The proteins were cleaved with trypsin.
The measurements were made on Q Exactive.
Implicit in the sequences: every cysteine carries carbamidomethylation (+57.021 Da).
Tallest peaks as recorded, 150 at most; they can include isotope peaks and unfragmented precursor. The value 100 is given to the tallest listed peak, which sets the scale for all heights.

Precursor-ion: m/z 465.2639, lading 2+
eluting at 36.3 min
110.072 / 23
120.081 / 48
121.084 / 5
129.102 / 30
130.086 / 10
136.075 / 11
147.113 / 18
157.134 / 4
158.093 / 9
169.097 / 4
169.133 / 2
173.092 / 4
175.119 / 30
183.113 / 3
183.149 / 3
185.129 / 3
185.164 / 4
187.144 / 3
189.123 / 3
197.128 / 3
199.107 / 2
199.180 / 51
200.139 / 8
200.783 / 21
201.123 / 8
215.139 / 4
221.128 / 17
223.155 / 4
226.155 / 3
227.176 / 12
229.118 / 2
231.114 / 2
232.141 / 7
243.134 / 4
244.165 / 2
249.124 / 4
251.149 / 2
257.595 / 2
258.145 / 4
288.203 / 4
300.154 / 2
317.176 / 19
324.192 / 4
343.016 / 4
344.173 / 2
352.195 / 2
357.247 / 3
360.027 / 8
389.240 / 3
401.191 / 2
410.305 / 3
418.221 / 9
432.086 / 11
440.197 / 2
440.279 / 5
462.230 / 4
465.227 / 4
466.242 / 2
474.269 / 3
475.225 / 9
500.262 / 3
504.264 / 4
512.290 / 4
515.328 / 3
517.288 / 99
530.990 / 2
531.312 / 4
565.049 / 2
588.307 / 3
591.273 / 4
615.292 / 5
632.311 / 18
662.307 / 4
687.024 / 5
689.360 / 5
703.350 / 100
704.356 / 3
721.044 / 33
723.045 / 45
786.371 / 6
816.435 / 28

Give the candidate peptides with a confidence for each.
{"IIADVGWR": "99%"}

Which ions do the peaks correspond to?
ion	m/z
internal IA-CO	157.134
y1-NH3	158.093
y1	175.119
internal IA	185.129
a2	199.180
b2	227.176
internal IAD	300.154
y2-NH3	344.173
y3-NH3	401.191
y3	418.221
y4-NH3	500.262
y4	517.288
y5-NH3	615.292
y5	632.311
y6	703.350
y6 iso1	704.356
y7	816.435

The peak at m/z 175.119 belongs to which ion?
Identity of m/z 175.119: y1 - the last residue (R), charge 1+.